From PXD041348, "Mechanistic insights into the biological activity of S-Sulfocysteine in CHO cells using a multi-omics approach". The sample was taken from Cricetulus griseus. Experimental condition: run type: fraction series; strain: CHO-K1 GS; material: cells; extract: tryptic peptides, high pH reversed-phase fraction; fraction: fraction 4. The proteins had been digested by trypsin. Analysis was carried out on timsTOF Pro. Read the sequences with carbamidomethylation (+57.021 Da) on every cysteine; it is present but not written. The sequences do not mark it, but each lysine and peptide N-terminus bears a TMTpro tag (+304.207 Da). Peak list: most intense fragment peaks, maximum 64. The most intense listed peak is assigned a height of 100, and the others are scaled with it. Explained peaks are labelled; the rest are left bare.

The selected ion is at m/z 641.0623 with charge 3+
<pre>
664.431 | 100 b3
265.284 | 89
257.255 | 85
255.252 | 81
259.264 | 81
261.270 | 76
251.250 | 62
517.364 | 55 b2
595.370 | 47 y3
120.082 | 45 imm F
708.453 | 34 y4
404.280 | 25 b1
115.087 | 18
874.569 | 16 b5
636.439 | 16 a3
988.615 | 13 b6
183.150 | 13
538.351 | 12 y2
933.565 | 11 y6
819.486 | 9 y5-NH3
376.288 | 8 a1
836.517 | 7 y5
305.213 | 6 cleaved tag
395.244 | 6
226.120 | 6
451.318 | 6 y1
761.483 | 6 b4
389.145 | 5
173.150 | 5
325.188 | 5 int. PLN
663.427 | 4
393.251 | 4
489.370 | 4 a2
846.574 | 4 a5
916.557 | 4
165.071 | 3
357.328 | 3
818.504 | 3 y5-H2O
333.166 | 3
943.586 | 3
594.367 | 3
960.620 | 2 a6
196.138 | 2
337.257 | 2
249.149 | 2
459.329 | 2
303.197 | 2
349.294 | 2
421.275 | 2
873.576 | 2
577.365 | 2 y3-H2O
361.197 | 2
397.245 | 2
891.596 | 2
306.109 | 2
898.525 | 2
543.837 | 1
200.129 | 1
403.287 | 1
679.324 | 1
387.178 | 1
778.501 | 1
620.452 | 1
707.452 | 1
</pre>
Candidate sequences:
  VLFPLNPQLGSK: confident
Modified residues: only the fixed ones; Elemental formula: C78[13C]14H151N17[15N]4O22; Calculated monoisotopic mass: 1920.1694 Da; Intensity explained: 42%; Bond coverage: 11 of 11; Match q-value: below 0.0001; From protein: Complement component receptor 1-like protein (Cr1l, A0A9J7G080)